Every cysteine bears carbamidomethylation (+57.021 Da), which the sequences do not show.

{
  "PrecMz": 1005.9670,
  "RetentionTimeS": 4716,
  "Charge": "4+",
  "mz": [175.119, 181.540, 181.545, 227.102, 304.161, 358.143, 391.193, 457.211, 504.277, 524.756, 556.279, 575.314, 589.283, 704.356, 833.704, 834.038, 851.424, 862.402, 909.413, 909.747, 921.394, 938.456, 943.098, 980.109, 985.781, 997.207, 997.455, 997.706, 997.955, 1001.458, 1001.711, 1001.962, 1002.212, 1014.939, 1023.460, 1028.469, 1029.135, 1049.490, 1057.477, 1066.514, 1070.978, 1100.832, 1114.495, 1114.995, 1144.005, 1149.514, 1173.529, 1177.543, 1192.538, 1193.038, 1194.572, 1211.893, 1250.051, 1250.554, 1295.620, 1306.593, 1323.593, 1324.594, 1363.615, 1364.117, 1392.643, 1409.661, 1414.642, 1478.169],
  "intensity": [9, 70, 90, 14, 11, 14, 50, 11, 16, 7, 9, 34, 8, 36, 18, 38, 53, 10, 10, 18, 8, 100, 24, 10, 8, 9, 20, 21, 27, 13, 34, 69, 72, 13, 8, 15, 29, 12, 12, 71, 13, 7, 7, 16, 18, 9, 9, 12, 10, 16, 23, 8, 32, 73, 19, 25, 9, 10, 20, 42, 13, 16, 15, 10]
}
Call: PEMVVGWYHSHPGFGCWLSGVDINTQQSFEALSER
Est. probability: 0.99
Modifications: only the fixed ones | Formula: C180H258N48O54S2 | Monoisotopic mass: 4019.8359 Da | Intensity explained: 76% | Backbone bonds with an ion: 22 of 34 | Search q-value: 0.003 | Protein match: 26S proteasome non-ATPase regulatory subunit 14 (PSMD14, O00487) | Location: 105-139 | Measured neutral mass: 4019.839 Da | Order taken from the database: P1-E2, G6-H11, P12-C16, W17-L18, G20-V21
Annotation: 175.119 (y1), 304.161 (y2), 391.193 (y3), 504.277 (y4), 575.314 (y5), 704.356 (y6), 851.424 (y7), 938.456 (y8), 1066.514 (y9), 1194.572 (y10), 1295.620 (y11), 1409.661 (y12), 227.102 (b2), 358.143 (b3), 457.211 (b4), 556.279 (b5), 1323.593 (b11), 921.394 (b16^2), 1070.978 (b18^2), 1114.495 (b19^2), 1192.538 (b21^2), 1250.051 (b22^2), 833.704 (b22^3), 1306.593 (b23^2), 1363.615 (b24^2), 909.413 (b24^3), 943.098 (b25^3), 1478.169 (b26^2), 985.781 (b26^3), 1028.469 (b27^3), 1057.477 (b28^3), 1149.514 (b30^3), 1049.490 (y9-NH3), 524.756 (y9-H2O^2), 1177.543 (y10-NH3), 589.283 (y10-NH3^2), 1392.643 (y12-NH3), 1001.458 (p-H2O^4), 1001.711 (p-NH3^4), 834.038 (b22^3 iso1), 909.747 (b24^3 iso1), 1001.962 (p-NH3^4 iso1), 1002.212 (p-NH3^4 iso2), 1114.995 (b19^2 iso1), 1193.038 (b21^2 iso1), 1250.554 (b22^2 iso1), 1324.594 (b11 iso1), 1364.117 (b24^2 iso1)

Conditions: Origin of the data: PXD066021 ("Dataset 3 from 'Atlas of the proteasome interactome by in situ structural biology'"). Sample from Homo sapiens. Recorded for this sample: strain: HCT116; material: cells; genotype: RPN11 biotin-TEV tagged knock-in; treatment: in situ SDA UV crosslinking. Proteins were proteolysed with trypsin. Measurements were performed with Orbitrap Eclipse as the instrument.